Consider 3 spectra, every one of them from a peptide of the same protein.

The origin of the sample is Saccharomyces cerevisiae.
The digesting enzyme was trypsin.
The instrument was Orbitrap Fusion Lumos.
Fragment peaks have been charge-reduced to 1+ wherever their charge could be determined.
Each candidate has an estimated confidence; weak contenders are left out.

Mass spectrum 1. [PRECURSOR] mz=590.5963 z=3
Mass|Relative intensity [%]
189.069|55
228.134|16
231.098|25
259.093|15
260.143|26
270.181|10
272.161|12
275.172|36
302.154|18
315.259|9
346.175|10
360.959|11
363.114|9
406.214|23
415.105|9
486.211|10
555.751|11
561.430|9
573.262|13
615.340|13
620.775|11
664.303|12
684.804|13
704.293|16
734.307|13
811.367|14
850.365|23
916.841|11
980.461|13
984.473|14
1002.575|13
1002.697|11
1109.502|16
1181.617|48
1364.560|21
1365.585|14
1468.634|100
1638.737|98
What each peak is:
- y2 +KQ, 275.172
- y3 +M, 406.214
- y5 +EE, 664.303
- y7 +DA, 850.365
- y9 +MK, 1109.502
- y12 +TEE, 1468.634
- y14 +GL, 1638.737
- b2 +MG, 189.069
- b3 +L, 302.154
- b12, 1364.560
- y14-NH3++, 811.367
- internal TE, 231.098
- internal EE, 259.093
- internal MK, 260.143
- internal GLT, 272.161
Peptide matches:
1) MGLTEEMKDAEEMKQ, 0.99

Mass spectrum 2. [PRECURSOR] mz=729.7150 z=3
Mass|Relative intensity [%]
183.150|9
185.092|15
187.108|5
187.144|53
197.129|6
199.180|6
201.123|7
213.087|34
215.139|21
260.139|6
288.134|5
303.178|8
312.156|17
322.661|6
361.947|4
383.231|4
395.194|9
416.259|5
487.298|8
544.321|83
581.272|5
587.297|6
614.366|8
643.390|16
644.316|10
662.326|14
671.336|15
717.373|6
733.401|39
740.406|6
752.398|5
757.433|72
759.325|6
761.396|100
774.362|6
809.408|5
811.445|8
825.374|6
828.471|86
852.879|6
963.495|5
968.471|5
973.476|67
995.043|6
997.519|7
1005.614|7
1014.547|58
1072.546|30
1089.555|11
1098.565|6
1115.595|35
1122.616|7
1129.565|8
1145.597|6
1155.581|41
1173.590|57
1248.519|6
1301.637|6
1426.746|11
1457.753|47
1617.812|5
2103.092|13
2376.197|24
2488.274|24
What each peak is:
- y2 +QR, 303.178
- y3 +L, 416.259
- y4 +A, 487.298
- y5 +G, 544.321
- y6 +V, 643.390
- y7 +N, 757.433
- y8 +A, 828.471
- y9 +W, 1014.547
- y10 +T, 1115.595
- y13 +PDV, 1426.746
- b6, 662.326
- b7 +V, 761.396
- b9 +PD, 973.476
- b10 +V, 1072.546
- b11 +T, 1173.590
- b11++, 587.297
- y7-NH3, 740.406
- y8-NH3, 811.445
- y9-NH3, 997.519
- y10-NH3, 1098.565
- b6-H2O, 644.316
- b6-H2O++, 322.661
- b11-H2O, 1155.581
- b12-H2O++, 671.336
- a7, 733.401
- a11, 1145.597
- internal PD-CO, 185.092
- internal VP, 197.129
- internal TV, 201.123
- internal PD, 213.087
- internal TW-CO, 260.139
- internal TW, 288.134
- internal VPD, 312.156
Peptide matches:
1) REGFATVPDVTWANVGALQR, 0.99

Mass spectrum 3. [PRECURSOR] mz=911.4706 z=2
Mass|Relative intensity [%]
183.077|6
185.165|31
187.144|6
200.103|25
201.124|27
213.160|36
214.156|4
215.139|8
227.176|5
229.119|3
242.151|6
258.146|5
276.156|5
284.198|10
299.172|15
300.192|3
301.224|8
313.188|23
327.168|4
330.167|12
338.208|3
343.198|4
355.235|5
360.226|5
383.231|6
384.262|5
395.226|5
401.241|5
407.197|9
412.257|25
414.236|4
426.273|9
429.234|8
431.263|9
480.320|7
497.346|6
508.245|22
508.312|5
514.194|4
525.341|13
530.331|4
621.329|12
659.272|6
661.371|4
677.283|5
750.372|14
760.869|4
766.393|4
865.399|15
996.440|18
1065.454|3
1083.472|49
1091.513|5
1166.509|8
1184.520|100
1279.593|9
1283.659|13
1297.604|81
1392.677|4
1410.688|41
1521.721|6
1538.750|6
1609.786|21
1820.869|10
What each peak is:
- y2 +EK, 276.156
- y3 +M, 407.197
- y4 +T, 508.245
- y5 +L, 621.329
- y6 +E, 750.372
- y7 +D, 865.399
- y8 +M, 996.440
- y9 +S, 1083.472
- y10 +T, 1184.520
- y11 +L, 1297.604
- y12 +L, 1410.688
- y13 +Q, 1538.750
- y14 +A, 1609.786
- b2 +IV, 213.160
- b3 +A, 284.198
- b4 +Q, 412.257
- b5 +L, 525.341
- y2-H2O, 258.146
- y9-H2O, 1065.454
- y10-H2O, 1166.509
- y11-H2O, 1279.593
- y12-H2O, 1392.677
- y13-NH3, 1521.721
- y13-H2O++, 760.869
- b4-NH3, 395.226
- b5-NH3, 508.312
- a2, 185.165
- a4, 384.262
- a5, 497.346
- internal LT-CO, 187.144
- internal AQ, 200.103
- internal QL-CO, 214.156
- internal LT, 215.139
- internal LL, 227.176
- internal QL, 242.151
- internal VAQ, 299.172
- internal AQL, 313.188
- internal QLL, 355.235
- internal AQLL, 426.273
Peptide matches:
1) IVAQLLTSMDELTMEK, 0.99

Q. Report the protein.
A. Ribosome biogenesis ATPase RIX7 (RIX7, Q07844).

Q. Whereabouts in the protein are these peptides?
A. IVAQLLTSMDELTMEK (326-341), REGFATVPDVTWANVGALQR (521-540), MGLTEEMKDAEEMKQ (823-837).

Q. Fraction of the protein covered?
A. Of the 837 residues in the protein, the peptides cover 51, or 6%.